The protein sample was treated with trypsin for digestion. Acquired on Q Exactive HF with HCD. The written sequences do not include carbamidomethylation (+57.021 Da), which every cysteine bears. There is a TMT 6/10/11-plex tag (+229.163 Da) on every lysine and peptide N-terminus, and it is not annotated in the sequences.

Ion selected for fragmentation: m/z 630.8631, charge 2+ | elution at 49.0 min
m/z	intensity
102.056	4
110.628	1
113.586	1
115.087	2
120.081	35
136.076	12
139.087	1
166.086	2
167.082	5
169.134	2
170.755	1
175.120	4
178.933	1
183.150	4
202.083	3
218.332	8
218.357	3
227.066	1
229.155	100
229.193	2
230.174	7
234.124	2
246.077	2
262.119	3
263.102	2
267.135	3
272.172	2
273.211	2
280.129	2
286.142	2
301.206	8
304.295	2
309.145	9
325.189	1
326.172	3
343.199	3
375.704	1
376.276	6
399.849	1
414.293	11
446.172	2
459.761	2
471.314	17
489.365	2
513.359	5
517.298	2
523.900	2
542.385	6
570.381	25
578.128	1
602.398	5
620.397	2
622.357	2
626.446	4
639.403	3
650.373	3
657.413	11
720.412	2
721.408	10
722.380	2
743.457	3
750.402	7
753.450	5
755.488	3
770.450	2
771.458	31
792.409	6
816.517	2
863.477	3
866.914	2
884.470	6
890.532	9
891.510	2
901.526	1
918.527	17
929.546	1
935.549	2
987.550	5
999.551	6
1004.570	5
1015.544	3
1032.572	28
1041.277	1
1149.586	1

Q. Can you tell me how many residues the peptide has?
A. 10 amino acid residues.

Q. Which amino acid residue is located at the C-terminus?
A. L/I, leucine or isoleucine.

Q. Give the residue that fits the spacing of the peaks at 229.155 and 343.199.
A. Here the gap is 114.044, a match for asparagine (N) with its residue mass of 114.043.

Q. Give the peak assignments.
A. 229.155 y2, 343.199 y3, 301.206 b1, 414.293 b2, 471.314 b3, 570.381 b4, 657.413 b5, 771.458 b6, 918.527 b7, 1032.572 b8, 325.189 y3-H2O, 326.172 y3-NH3, 639.403 b5-H2O, 753.450 b6-H2O, 1015.544 b8-NH3, 273.211 a1, 542.385 a4, 890.532 a7, 1004.570 a8, 202.083 internal SN, 234.124 internal NF-CO, 262.119 internal NF, 120.081 imm F

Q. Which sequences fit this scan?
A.
- AIGVSNFNPL, 0.99

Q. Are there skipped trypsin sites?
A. Count: 0.

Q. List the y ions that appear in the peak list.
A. y2 and y3.

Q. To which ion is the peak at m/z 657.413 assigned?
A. The peak at m/z 657.413 is the ion b5, which here means the first 5 residues (AIGVS), charge 1+.

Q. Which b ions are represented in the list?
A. b1, b2, b3, b4, b5, b6, b7 and b8.